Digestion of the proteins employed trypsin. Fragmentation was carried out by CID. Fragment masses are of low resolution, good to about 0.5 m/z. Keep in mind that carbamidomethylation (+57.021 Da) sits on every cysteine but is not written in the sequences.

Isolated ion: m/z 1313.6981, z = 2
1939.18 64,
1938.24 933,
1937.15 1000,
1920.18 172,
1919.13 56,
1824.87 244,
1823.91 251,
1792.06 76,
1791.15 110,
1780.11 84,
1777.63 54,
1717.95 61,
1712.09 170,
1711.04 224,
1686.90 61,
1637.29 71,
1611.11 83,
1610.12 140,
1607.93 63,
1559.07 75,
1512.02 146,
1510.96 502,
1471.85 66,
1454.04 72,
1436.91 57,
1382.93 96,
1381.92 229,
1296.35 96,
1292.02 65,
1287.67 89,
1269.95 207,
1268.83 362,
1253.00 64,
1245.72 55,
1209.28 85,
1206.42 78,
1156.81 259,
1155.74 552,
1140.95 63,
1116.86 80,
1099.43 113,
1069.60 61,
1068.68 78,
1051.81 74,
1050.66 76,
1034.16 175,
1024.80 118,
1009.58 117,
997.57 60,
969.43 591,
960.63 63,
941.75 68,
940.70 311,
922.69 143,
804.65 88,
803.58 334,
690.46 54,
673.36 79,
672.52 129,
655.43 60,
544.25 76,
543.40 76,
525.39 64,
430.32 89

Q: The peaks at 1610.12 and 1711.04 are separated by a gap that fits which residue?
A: The match is threonine (T): gap 100.92, residue mass 101.05.

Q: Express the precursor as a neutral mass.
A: 2625.382 Da, the result of (m/z minus 1.00728) times 2.

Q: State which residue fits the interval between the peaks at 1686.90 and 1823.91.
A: That is a gap of 137.01, so it matches histidine (H) (residue mass 137.06).

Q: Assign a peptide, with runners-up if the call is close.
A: TNMTIEPETVEILSQHPYIVALK
Est. probability: 99%
Other candidates: nothing close

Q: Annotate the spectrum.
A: y7 803.58, y8 940.70, y9 1068.68, y10 1155.74, y11 1268.83, y12 1381.92, y13 1510.96, y14 1610.12, y15 1711.04, y17 1937.15, y17++ 969.43, y20++ 1140.95, y21++ 1206.42, b6 690.46, b11 1245.72, b13 1471.85, b15 1686.90, b16 1823.91, y5-H2O 525.39, y8-H2O 922.69, y9-H2O 1050.66, y17-H2O 1919.13, y17-NH3 1920.18, y18-H2O++ 1024.80, b6-H2O 672.52, y4 or b4-H2O 430.32, b19++ or b10-NH3 1099.43, y7 iso1 804.65, y8 iso1 941.75, y9 iso1 1069.60, y10 iso1 1156.81, y11 iso1 1269.95, y12 iso1 1382.93, y13 iso1 1512.02, y14 iso1 1611.11, y15 iso1 1712.09, b16 iso1 1824.87, y17 iso1 1938.24

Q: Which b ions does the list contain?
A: b6, b11, b13, b15 and b16.